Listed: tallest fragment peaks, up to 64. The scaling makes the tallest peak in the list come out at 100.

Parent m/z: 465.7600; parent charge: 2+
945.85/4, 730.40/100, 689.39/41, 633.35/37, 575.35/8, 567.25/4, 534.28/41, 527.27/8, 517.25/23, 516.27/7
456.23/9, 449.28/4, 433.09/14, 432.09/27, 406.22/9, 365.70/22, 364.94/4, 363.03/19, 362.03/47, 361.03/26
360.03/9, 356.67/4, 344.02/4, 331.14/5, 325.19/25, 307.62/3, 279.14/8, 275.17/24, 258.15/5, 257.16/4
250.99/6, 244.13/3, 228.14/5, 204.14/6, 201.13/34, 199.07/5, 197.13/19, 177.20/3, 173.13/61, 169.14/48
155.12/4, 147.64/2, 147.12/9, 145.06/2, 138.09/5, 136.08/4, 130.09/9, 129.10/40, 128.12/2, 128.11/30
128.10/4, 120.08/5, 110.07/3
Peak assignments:
147.12 → y1+
204.14 → y2+
275.17 → y3+
406.22 → y4+
534.28 → y5+
633.35 → y6+
730.40 → y7+
365.70 → y7++
201.13 → b2+
129.10 → y1-H2O+
130.09 → y1-NH3+
257.16 → y3-H2O+
258.15 → y3-NH3+
517.25 → y5-NH3+
173.13 → a2+
169.14 → PV-CO internal
197.13 → PV internal
228.14 → VQ internal
325.19 → PVQ internal
456.23 → PVQM internal
527.27 → PVQMA internal
Putative peptide: VTPVQMAGK - 0.99
Precursor mass error: +5.4 ppm; Backbone bonds with an ion: 7 of 8

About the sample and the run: The origin of the sample is Homo sapiens. Spectra were acquired by HCD fragmentation.